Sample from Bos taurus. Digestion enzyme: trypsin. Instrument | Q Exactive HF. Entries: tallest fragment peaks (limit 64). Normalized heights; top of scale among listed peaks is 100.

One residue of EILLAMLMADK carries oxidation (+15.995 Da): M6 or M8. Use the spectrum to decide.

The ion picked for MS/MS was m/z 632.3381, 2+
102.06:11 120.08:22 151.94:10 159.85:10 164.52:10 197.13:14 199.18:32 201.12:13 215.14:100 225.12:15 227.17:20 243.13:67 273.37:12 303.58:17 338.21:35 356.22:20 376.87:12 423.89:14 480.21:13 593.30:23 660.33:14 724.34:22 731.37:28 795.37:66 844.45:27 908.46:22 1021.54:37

The site is M8: EILLAMLM(ox)ADK. M8 fits y(4) at 480.21 and y(5) at 593.30; the alternative, M6, fails to.

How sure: very high
Peak annotations: 102.06 a(1) | 199.18 internal-IL-CO | 215.14 a(2) | 225.12 b(2)-H2O | 227.17 internal-IL | 243.13 b(2) | 338.21 b(3)-H2O | 356.22 b(3) | 480.21 y(4) | 593.30 y(5) | 724.34 y(6) | 731.37 y(7)-CH4SO | 795.37 y(7) | 908.46 y(8) | 1021.54 y(9)